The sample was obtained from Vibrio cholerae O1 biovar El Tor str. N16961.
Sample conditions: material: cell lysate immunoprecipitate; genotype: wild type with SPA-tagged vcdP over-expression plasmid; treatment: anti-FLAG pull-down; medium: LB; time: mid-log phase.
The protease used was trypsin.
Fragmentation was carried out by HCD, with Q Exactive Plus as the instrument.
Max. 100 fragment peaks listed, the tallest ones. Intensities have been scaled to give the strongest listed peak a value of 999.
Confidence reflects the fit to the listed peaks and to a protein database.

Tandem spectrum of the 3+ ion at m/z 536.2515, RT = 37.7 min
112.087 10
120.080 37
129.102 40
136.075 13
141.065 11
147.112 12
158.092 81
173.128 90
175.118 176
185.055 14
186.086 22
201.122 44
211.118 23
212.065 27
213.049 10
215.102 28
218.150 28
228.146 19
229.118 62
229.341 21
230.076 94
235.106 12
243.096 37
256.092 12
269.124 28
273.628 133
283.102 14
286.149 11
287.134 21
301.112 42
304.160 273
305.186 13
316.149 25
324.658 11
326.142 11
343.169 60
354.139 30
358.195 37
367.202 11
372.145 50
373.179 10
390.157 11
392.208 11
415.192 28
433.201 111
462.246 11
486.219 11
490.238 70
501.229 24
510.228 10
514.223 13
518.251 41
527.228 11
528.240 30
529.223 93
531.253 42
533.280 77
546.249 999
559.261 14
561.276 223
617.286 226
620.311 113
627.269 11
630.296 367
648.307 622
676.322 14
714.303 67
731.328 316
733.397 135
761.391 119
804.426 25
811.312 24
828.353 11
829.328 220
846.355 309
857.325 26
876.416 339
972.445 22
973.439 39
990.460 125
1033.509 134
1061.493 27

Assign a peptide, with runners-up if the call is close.
ARDFASIDNAP[+15.9949]EER - highly likely, 90%

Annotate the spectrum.
175.118 y1, 304.160 y2, 433.201 y3, 546.249 y4, 273.628 y4(2+), 617.286 y5, 731.328 y6, 846.355 y7, 559.261 y10(2+), 228.146 b2, 343.169 b3, 490.238 b4, 561.276 b5, 648.307 b6, 324.658 b6(2+), 761.391 b7, 876.416 b8, 990.460 b9, 1061.493 b10, 531.253 b10(2+), 158.092 y1-NH3, 286.149 y2-H2O, 287.134 y2-NH3, 415.192 y3-H2O, 528.240 y4-H2O, 529.223 y4-NH3, 714.303 y6-NH3, 829.328 y7-NH3, 211.118 b2-NH3, 326.142 b3-NH3, 630.296 b6-H2O, 972.445 b9-H2O, 973.439 b9-NH3, 462.246 a4, 533.280 a5, 620.311 a6, 733.397 a7, 173.128 int. SI-CO, 186.086 int. NA, 201.122 int. SI, 215.102 int. P[+15.9949]E-CO, 229.118 int. ID, 230.076 int. DN, 243.096 int. P[+15.9949]E, 301.112 int. DNA, 316.149 int. SID, 112.087 immonium R-NH3, 120.080 immonium F

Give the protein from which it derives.
Elongation factor Tu-A (tufA, Q9KV37), residues 44 to 57 (other genes whose proteins hold it: 1).